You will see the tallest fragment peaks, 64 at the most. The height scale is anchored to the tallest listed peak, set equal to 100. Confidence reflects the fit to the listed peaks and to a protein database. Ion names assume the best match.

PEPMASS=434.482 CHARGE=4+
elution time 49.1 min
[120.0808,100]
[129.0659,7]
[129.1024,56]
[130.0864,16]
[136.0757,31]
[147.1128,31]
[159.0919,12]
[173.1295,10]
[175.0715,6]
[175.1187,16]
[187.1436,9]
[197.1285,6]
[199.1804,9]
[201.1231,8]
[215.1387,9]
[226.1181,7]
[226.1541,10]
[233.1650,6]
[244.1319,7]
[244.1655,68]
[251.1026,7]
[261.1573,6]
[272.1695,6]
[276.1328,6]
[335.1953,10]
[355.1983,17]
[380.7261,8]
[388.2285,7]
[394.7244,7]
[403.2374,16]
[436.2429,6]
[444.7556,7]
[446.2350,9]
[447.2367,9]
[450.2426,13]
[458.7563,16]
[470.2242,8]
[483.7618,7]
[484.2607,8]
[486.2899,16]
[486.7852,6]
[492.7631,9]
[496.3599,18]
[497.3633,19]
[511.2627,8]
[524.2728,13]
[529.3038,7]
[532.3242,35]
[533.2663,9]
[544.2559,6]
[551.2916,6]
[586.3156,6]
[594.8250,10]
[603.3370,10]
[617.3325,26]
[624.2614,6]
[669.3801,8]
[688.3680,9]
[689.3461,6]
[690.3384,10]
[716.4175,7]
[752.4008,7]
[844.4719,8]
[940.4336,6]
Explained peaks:
  147.1128 y1
  244.1655 y2
  486.2899 y4
  617.3325 y5
  688.3680 y6
  394.7244 b6^2
  458.7563 b7^2
  524.2728 b8^2
  129.1024 y1-H2O
  130.0864 y1-NH3
  226.1541 y2-H2O
  355.1983 y3-H2O
  511.2627 b4-NH3
  450.2426 b7-NH3^2
  120.0808 F immonium
Proposed peptide: KRNEIFQMAMLEPK (99%)
Formula: C76H127N21O21S2; Theoretical neutral mass: 1733.8957 Da; Residues whose order the peaks leave open: K1-F6, L11-E12
Probable co-eluting peptide: LTDKQIDDLLK [z=3] - b2 215.1387, b5 586.3156, y5 603.3370, y6 716.4175, y7 844.4719

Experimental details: Sample from Maribacter sp. MAR_2009_72. Conditions of this sample: strain: MAR_2009_72 (DSM 29384); material: cells; medium: HaHa_100V with 0.3 g/L casamino acids; treatment: galactose; dose: 2 g/L; time: harvest at OD600 0.25. Enzyme: trypsin. Spectra were recorded on Q Exactive HF using HCD fragmentation.